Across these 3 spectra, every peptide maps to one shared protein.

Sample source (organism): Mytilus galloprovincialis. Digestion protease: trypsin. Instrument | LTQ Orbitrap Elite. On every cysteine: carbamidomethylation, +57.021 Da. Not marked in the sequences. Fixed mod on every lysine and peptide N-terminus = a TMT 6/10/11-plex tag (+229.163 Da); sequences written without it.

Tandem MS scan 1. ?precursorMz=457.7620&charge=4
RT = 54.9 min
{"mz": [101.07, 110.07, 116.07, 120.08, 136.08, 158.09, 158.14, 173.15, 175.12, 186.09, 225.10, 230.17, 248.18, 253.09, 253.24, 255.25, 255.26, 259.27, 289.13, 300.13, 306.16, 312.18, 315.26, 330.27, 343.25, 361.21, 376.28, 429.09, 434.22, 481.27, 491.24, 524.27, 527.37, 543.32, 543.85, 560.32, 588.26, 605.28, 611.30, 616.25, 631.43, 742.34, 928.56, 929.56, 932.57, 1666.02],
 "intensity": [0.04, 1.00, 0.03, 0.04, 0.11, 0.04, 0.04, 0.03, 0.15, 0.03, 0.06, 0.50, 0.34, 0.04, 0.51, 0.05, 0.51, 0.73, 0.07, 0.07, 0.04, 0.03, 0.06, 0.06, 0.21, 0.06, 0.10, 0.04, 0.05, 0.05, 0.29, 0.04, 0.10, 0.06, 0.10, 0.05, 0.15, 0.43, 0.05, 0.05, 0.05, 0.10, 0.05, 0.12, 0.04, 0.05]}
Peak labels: 175.12: y1, 306.16: y2, 434.22: y3, 491.24: y4, 605.28: y5, 742.34: y6, 343.25: b1, 527.37: b3, 543.85: b6++, 158.09: y1-NH3, 289.13: y2-NH3, 588.26: y5-NH3, 315.26: a1, 186.09: GQ internal, 225.10: DH-CO internal, 253.09: DH internal, 300.13: NGQ internal, 560.32: SKD internal, 101.07: immonium Q, 110.07: immonium H, 230.17: whole tag
Candidates, best first:
1. LIASKDHNGQMR, probability 99%

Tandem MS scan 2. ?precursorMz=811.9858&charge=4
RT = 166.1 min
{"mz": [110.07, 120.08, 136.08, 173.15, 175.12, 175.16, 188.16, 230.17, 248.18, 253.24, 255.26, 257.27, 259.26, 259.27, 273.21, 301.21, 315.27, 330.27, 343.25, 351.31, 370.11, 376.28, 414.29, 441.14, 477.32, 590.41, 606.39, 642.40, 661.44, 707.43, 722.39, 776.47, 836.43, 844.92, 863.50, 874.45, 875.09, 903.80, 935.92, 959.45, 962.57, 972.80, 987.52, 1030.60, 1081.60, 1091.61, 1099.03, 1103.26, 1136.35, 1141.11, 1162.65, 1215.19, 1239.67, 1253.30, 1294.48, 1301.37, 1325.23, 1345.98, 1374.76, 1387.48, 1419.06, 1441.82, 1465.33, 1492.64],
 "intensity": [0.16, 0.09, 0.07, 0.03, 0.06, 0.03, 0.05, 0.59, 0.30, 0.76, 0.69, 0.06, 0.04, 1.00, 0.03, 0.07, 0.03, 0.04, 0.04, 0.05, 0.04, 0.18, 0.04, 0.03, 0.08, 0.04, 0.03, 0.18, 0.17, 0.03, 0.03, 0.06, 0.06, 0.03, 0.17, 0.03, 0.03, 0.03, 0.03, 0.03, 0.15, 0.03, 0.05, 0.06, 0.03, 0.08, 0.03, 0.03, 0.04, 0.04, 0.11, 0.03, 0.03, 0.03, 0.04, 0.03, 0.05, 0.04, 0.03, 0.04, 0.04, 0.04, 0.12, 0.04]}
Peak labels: 376.28: y1, 477.32: y2, 590.41: y3, 661.44: y4, 776.47: y5, 863.50: y6, 962.57: y7, 1091.61: y8, 1162.65: y9, 301.21: b1, 414.29: b2, 642.40: b4, 273.21: a1, 230.17: whole tag
Candidates, best first:
1. ALLDKEVLEQQKAEVSDALTK, probability 99%

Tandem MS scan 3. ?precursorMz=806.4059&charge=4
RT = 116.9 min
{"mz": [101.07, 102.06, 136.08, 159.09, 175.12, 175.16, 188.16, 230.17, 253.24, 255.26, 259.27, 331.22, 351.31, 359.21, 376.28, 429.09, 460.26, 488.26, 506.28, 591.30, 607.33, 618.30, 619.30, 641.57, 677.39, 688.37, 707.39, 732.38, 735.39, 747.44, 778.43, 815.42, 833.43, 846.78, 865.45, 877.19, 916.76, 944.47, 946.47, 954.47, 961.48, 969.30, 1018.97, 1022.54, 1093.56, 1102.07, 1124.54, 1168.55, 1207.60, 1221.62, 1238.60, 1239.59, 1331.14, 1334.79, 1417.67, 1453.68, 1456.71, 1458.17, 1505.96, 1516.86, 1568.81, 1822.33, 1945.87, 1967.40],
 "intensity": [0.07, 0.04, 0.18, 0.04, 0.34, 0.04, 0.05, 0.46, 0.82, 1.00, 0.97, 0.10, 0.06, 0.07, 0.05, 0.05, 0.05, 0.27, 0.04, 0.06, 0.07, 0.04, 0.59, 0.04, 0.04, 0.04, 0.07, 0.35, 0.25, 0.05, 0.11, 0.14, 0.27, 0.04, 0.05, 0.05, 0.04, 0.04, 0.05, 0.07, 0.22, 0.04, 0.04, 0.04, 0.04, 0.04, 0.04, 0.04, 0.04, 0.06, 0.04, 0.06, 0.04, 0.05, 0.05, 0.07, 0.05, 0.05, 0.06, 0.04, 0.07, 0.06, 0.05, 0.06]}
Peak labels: 175.12: y1, 359.21: b1, 488.26: b2, 619.30: b3, 732.38: b4, 833.43: b5, 961.48: b6, 1124.54: b7, 1238.60: b8, 1221.62: y8-NH3, 815.42: b5-H2O, 331.22: a1, 460.26: a2, 591.30: a3, 101.07: immonium Q, 102.06: immonium E, 136.08: immonium Y, 230.17: whole tag
Candidates, best first:
1. EEMITQYNMEKEESNNKFDR, probability 99%

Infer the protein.
Rootletin (MGAL_10B030738, A0A8B6DTX0).